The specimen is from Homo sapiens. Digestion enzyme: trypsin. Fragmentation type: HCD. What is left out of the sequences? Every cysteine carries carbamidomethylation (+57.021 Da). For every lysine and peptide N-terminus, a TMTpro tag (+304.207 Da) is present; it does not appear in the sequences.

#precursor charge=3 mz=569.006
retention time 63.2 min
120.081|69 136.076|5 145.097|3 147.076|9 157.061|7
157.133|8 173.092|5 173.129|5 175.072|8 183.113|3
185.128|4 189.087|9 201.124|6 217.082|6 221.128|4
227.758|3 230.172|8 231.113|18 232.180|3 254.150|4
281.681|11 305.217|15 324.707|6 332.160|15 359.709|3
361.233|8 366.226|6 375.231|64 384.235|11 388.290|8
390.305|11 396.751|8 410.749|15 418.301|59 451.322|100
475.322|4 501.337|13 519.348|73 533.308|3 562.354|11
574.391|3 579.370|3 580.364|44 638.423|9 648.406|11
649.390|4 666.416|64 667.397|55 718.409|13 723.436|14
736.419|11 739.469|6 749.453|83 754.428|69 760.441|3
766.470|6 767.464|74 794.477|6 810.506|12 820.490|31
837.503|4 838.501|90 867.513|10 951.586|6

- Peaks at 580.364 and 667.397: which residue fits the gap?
  It works out to 87.033, which fits serine (S) (residue mass 87.032).

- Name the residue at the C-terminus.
  Lysine, i.e. K.

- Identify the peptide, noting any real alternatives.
  ITFTALSSEK
How sure: 99%

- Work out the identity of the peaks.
  imm F (120.081), internal TA-CO (145.097), internal SS-CO (147.076), internal SS-H2O (157.061), internal AL-CO (157.133), internal TA (173.092), internal LS-CO (173.129), internal SS (175.072), internal LS-H2O (183.113), internal AL (185.128), internal SE-CO (189.087), internal LS (201.124), internal SE (217.082), y2-H2O++ (281.681), whole tag (305.217), a1 (390.305), b1 (418.301), y1 (451.322), b2-H2O (501.337), b2 (519.348), y2-H2O (562.354), y2 (580.364), a3 (638.423), b3-H2O (648.406), y3-H2O (649.390), b3 (666.416), y3 (667.397), y4-H2O (736.419), a4 (739.469), b4-H2O (749.453), y4 (754.428), b4 (767.464), a5 (810.506), b5-H2O (820.490), b5 (838.501), y5 (867.513), b6 (951.586)

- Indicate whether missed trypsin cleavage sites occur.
  None.